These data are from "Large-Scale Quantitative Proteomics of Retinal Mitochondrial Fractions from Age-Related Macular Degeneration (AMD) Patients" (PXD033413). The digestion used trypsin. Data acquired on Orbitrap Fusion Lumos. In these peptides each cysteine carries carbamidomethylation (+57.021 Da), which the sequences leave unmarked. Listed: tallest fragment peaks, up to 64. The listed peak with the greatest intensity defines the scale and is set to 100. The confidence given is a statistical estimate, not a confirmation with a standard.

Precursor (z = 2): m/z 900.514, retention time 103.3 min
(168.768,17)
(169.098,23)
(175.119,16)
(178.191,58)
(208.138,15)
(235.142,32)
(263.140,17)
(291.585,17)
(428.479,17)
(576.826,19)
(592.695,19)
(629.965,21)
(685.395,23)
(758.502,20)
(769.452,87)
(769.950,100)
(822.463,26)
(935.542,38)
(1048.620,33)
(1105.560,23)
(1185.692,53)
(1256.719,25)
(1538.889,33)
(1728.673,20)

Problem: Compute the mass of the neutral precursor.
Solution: Mass (neutral) 1799.013 Da, computed as (m/z − 1.00728) × 2.

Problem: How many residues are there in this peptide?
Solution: The peptide is 16 residues long.

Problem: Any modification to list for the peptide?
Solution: No, none to report.

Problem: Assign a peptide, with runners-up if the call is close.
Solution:
1) YVPAIAHLIHSLNPVR	secure, 99%

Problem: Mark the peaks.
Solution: 769.95 y14(2+)+i, 769.45 y14(2+), 1185.69 y10, 935.54 y8, 1048.62 y9, 235.14 a2, 822.46 y7, 1256.72 y11, 685.40 y6, 169.10 int PA, 263.14 b2, 175.12 y1

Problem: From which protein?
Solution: Probable serine carboxypeptidase CPVL (CPVL, Q9H3G5), residues 209 to 224.

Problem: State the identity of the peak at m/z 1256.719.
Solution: The signal at m/z 1256.719 is annotated y11: the last 11 residues (AHLIHSLNPVR), charge 1+.